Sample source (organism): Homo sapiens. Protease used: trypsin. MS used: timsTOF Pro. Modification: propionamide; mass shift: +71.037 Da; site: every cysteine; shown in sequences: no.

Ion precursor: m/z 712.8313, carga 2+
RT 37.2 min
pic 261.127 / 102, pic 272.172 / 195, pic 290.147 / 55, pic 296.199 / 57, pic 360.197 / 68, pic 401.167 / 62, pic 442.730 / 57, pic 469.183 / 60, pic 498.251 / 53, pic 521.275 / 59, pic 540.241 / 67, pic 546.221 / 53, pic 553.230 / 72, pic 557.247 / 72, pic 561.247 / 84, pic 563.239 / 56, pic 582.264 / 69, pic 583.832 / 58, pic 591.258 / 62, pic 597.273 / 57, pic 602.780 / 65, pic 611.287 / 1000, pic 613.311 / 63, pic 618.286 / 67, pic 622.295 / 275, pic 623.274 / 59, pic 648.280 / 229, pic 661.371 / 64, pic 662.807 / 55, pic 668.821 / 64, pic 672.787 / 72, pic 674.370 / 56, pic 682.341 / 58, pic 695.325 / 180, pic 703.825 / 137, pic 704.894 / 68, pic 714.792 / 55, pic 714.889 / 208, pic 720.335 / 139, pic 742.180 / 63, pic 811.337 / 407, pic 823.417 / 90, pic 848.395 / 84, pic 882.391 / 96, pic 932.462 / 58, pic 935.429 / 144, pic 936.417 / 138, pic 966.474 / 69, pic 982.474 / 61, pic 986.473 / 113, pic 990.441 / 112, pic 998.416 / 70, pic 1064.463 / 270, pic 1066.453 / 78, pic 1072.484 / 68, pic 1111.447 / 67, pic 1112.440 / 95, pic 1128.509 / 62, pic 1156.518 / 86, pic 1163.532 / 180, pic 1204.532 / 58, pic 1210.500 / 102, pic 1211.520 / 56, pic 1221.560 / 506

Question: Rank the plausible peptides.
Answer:
- TLVDNAYSCDPR 0.99

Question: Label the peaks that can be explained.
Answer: 811.337 = y6+, 648.280 = y5+, 272.172 = y2+, 703.825 = prec-H2O++, 1210.500 = y10+, 882.391 = y7+, 561.247 = y4+, 1111.447 = y9+, 296.199 = b3-H2O+

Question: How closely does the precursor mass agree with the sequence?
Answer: The theoretical value, m/z 712.8274, yields a relative error of +5.5 ppm.

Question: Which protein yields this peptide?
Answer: DnaJ homolog subfamily C member 2 (DNAJC2, Q99543), residues 268 to 279.

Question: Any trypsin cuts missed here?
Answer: No site was missed.